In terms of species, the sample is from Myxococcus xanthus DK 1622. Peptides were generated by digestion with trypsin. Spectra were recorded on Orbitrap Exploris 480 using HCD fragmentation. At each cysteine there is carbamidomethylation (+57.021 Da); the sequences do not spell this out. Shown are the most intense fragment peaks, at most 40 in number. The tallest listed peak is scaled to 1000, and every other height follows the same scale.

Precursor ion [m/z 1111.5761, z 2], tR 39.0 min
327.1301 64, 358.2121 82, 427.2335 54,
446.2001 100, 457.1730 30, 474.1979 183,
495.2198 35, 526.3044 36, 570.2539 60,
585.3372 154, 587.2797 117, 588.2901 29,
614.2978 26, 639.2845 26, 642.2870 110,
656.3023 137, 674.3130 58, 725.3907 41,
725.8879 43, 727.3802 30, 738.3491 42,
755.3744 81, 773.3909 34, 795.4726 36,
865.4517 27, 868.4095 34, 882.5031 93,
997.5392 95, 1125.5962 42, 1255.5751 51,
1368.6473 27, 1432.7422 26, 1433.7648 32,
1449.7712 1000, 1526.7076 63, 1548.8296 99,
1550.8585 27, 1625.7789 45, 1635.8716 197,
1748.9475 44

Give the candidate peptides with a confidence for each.
  DNPFLSVPNLQDSPIPEALR (prob. 0.99)

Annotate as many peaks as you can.
327.1301 b3; 358.2121 internal PFL; 446.2001 a4; 457.1730 b4-NH3; 474.1979 b4; 570.2539 b5-NH3; 585.3372 y5; 587.2797 b5; 656.3023 b6-H2O; 674.3130 b6; 725.3907 y13++; 725.8879 y13++ 13C; 755.3744 b7-H2O; 773.3909 b7; 795.4726 y7; 882.5031 y8; 997.5392 y9; 1125.5962 y10; 1432.7422 y13-NH3; 1449.7712 y13; 1548.8296 y14; 1635.8716 y15; 1748.9475 y16
Likely co-fragmented peptide: ELQDIVSALGCGIGSDFDISK (2+), giving 868.4095 y8; 1368.6473 y13; 1526.7076 y15; 1625.7789 y16